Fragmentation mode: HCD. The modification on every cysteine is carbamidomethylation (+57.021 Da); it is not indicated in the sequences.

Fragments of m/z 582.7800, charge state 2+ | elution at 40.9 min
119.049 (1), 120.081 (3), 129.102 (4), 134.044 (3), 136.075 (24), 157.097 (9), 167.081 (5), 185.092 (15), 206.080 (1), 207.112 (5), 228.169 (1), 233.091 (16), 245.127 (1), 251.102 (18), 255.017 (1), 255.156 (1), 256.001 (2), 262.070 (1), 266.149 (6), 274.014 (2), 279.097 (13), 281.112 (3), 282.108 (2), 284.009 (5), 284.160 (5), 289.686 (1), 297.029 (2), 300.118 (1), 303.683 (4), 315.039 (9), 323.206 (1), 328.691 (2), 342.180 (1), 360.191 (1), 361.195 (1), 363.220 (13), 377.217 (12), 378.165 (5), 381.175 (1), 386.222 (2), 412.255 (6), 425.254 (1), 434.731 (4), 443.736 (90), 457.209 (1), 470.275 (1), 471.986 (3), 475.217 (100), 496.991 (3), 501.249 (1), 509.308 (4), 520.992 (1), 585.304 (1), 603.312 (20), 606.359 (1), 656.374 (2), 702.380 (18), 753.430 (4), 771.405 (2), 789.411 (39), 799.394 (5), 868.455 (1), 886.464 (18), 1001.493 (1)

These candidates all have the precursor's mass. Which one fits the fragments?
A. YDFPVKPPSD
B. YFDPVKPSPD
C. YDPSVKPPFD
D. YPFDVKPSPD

C.

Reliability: 99%
Peak labels:
immonium F	120.081
y1	134.044
immonium Y	136.075
int PS-CO	157.097
int PS-H2O	167.081
int PS	185.092
int VK	228.169
int PF	245.127
a2	251.102
int PSV-H2O	266.149
b2	279.097
y2	281.112
int DPS-H2O	282.108
int PSV	284.160
int DPS	300.118
int KPP	323.206
int PPF	342.180
y3	378.165
int PSVK	412.255
y8-H2O^2	434.731
y8^2	443.736
y4-H2O	457.209
int KPPF	470.275
y4	475.217
y9^2	501.249
int PSVKP	509.308
y5-H2O	585.304
y5	603.312
int PSVKPP	606.359
y6	702.380
y7-H2O	771.405
y7	789.411
y8-H2O	868.455
y8	886.464
y9	1001.493